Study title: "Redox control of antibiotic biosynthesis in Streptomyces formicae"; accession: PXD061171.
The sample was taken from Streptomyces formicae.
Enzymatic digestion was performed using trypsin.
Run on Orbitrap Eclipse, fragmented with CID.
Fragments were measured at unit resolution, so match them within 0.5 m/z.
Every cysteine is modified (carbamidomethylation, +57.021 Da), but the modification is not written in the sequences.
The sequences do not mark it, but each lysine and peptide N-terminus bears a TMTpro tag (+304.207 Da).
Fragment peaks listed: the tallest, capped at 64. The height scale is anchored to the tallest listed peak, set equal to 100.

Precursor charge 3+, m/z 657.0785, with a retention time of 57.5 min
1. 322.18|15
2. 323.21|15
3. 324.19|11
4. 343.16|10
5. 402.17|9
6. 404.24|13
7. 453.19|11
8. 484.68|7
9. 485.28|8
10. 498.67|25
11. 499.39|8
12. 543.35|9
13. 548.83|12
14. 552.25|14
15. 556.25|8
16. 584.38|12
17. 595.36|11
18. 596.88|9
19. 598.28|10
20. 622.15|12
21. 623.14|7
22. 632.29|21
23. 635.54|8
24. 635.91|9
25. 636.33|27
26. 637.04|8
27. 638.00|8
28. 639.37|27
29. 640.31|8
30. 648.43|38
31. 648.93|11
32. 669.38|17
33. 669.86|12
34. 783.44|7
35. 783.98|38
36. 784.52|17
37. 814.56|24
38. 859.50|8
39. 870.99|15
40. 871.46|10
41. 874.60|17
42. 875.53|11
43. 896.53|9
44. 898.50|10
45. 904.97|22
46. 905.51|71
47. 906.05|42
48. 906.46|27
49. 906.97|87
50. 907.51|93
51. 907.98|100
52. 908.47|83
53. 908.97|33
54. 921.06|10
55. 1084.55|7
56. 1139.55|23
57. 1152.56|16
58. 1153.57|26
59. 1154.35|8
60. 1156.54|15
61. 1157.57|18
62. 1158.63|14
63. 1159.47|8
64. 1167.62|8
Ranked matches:
1) VVELGGHVVKPAR - high
Molecular formula: C77[13C]14H155N21[15N]4O22
Calculated monoisotopic mass: 1968.2130 Da
Error: +0.4 ppm
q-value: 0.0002
From protein: SgaA-like protein (KY5_5982c, A0A291QGR2)
Residues the ladder does not order: V2-E3, L4-G5, V9-K10, P11-R13
Annotation: y(3) = 343.16; b(1) = 404.24; b(2)-H2O = 485.28; b(7)^2 = 498.67; y(7)^2 = 556.25; y(8)^2 = 584.38; b(3) = 632.29; y(10)^2 = 669.38; y(12)^2 = 783.44; b(5)-H2O = 784.52; b(6) = 859.50; y(5) = 874.60; y(5) 13C = 875.53; y(8) = 1167.62